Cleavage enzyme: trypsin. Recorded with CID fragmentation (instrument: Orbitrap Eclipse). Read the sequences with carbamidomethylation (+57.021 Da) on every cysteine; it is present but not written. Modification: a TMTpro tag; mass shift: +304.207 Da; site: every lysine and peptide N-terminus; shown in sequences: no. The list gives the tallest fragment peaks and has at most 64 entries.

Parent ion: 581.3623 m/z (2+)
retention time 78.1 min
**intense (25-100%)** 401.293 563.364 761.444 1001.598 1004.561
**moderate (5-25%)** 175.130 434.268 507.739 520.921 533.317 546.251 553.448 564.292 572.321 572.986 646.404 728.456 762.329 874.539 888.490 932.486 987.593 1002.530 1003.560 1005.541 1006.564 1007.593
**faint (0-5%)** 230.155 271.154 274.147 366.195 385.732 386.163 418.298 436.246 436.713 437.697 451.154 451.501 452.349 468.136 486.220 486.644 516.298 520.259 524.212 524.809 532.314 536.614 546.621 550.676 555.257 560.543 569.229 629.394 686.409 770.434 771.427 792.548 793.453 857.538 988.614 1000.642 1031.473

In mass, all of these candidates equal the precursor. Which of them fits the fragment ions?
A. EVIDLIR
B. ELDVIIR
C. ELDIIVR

Choose A, EVIDLIR.

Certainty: high
Fragment matches:
mz,ion
401.29,y3
434.27,b1
516.30,y4
533.32,b2
629.39,y5
646.40,b3
728.46,y6
761.44,b4
874.54,b5
987.59,b6